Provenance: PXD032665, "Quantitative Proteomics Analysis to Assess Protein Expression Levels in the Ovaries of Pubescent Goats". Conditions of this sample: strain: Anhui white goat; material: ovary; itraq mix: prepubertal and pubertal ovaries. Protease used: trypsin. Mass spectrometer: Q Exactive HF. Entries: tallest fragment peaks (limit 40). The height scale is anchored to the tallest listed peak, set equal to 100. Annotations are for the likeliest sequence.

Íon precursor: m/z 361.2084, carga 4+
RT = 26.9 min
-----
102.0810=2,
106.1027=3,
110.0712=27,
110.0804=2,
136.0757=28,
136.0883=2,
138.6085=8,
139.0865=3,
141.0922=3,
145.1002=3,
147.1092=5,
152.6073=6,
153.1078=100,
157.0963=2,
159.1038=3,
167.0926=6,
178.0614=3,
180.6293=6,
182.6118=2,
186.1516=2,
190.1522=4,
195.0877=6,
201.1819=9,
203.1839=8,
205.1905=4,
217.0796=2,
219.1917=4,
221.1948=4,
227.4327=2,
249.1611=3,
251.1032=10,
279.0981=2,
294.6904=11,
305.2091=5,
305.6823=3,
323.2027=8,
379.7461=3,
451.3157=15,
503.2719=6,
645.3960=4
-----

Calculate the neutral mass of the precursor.
Applying (m/z − 1.00728) × 4 yields 1440.804 Da.

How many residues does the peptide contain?
Number of residues: 7.

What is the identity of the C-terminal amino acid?
It is lysine (K).

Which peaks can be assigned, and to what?
  451.3157 y1 +K(+304.21)
  294.6904 y2²⁺ +H
  645.3960 y3 +G
  323.2027 y3²⁺
  379.7461 y4²⁺ +I
  503.2719 b2-H2O
  110.0712 imm. H
  136.0757 imm. Y
  305.2091 intact tag

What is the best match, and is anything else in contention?
(+304.21)-TDYIGHK(+304.21) (probable, 95%)